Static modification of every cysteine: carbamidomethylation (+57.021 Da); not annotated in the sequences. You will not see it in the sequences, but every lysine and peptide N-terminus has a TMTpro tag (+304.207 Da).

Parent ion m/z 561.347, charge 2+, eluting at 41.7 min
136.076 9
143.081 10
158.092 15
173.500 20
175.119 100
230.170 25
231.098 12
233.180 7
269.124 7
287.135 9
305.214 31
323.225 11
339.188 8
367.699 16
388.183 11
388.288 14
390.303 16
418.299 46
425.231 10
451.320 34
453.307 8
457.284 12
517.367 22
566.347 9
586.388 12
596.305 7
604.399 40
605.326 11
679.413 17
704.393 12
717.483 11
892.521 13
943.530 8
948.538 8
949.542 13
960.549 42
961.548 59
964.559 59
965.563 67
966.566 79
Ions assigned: y1 = 175.12, y5 = 605.33, y6 = 704.39, b1 = 418.30, b2 = 517.37, b3 = 604.40, b4 = 717.48, y1-NH3 = 158.09, y2-NH3 = 287.14, y3-NH3 = 388.18, b3-H2O = 586.39, a1 = 390.30, intact tag = 305.21
Match: LVSLTER
Assignment confidence: 80%
Alternatives: IVSITER, 20%
Leucine and isoleucine cannot be told apart here.

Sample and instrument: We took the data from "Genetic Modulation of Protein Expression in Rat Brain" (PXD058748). The sample was sourced from Rattus norvegicus. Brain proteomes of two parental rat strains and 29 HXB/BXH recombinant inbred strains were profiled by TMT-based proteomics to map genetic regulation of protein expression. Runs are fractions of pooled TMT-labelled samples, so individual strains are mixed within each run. Protein cleavage by trypsin. Fragmentation: HCD; instrument: Orbitrap Fusion.